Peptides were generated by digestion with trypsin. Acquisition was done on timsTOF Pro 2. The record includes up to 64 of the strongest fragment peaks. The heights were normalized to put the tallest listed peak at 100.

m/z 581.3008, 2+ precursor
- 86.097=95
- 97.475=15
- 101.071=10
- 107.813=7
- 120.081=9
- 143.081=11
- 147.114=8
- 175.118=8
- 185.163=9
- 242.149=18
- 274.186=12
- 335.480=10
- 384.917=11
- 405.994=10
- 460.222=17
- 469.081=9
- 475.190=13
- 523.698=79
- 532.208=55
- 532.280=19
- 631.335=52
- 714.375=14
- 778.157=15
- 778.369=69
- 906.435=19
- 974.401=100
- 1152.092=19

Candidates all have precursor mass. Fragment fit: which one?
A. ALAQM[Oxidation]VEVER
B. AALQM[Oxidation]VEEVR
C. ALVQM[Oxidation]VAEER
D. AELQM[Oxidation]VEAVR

AALQM[Oxidation]VEEVR, choice B.

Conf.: 0.99
What each peak is: imm L/I at 86.10, imm Q at 101.07, b2 at 143.08, y1 at 175.12, y2 at 274.19, internal ALQM[Oxidation] at 460.22, y4 at 532.28, y5 at 631.34, y6-CH4SO at 714.38, y6 at 778.37, y7 at 906.44